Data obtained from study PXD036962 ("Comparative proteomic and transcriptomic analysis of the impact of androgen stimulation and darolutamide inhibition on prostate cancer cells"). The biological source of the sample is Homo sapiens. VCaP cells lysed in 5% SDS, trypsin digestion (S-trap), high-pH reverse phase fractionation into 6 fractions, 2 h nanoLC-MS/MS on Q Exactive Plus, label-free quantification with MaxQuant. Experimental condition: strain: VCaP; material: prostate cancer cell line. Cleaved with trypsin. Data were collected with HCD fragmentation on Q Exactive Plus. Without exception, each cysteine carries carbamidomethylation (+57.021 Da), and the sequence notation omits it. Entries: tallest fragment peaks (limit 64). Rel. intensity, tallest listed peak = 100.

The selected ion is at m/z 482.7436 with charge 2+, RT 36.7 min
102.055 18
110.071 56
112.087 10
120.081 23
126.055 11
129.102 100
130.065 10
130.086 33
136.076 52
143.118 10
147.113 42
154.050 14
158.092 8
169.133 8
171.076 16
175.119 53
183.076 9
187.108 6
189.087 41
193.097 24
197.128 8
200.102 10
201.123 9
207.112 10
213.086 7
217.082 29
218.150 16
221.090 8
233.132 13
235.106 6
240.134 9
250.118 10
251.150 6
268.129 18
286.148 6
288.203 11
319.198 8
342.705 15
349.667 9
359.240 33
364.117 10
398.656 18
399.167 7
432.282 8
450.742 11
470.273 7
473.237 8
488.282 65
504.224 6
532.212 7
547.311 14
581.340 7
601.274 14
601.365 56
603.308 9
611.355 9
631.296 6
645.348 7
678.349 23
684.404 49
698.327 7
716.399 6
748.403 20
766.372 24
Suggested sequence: SEM[Oxidation]IEAIR
Match probability: 99%
Mods: oxidation on M3 | Monoisotopic mass: 963.4695 Da | Error: +3.2 ppm | Explained intensity: 36% | Bonds covered: 6 of 7 | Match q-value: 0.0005 | Organism: Homo sapiens | Observed mass: 963.473 Da
Peak labels: 102.06 imm E, 112.09 imm R-17, 158.09 y1-17, 175.12 y1, 189.09 a2, 217.08 b2, 288.20 y2, 359.24 y3, 364.12 b3, 450.74 parent-64^2, 470.27 y4-18, 488.28 y4, 601.37 y5, 684.40 y6-64, 748.40 y6